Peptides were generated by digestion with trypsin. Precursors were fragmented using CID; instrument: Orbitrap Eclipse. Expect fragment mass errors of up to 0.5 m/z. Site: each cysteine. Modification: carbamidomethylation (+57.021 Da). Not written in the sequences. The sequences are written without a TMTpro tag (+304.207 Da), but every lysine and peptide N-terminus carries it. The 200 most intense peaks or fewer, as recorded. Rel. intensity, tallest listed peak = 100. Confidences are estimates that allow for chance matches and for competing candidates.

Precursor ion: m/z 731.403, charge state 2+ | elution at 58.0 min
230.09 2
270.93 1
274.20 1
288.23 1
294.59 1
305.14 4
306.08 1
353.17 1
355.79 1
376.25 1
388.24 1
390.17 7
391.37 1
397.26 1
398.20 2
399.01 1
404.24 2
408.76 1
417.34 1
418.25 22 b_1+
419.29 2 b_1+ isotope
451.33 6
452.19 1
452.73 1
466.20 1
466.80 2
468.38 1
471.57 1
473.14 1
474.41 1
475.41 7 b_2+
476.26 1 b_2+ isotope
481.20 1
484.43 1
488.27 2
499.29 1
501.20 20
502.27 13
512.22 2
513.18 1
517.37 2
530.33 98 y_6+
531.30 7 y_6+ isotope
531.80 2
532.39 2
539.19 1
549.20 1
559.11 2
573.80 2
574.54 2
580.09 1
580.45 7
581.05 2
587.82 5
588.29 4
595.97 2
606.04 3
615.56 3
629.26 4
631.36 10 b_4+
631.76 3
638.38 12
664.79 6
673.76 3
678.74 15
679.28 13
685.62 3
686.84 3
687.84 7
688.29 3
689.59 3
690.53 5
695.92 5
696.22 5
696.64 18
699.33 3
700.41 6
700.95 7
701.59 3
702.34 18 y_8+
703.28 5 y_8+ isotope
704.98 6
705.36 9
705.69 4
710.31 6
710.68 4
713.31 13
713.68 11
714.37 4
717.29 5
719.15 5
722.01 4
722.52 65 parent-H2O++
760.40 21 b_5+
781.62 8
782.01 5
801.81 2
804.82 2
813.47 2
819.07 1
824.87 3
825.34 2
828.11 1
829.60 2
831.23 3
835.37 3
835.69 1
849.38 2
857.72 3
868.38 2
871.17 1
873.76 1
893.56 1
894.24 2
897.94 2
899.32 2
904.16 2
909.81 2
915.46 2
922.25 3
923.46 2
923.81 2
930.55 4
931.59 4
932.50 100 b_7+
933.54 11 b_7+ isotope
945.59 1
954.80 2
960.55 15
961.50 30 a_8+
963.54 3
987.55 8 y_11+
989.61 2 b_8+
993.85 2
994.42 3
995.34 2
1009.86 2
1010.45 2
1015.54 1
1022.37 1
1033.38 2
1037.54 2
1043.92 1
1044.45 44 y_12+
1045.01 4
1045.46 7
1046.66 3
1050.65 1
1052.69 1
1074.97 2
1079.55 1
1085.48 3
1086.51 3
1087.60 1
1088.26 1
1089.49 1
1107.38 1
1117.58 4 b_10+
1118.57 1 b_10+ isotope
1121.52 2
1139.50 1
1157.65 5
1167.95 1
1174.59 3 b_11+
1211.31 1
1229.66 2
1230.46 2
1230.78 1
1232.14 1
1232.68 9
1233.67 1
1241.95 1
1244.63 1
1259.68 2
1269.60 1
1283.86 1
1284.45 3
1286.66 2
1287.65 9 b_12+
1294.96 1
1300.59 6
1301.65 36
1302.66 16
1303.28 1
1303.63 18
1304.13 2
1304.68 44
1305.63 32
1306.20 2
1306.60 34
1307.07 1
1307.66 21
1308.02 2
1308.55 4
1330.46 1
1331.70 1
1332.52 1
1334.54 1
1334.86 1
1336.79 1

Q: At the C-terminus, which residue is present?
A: R (arginine).

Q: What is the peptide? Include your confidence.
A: LGGVEGDGGAGLR
Estimated probability: 99%

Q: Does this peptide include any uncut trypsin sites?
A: No missed sites.

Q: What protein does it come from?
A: Adenylyl cyclase class-3 (KY5_3165c, A0A291Q9N2), residues 334 to 346.

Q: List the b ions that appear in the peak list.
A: b1, b2, b4, b5, b7, b8, b10, b11 and b12.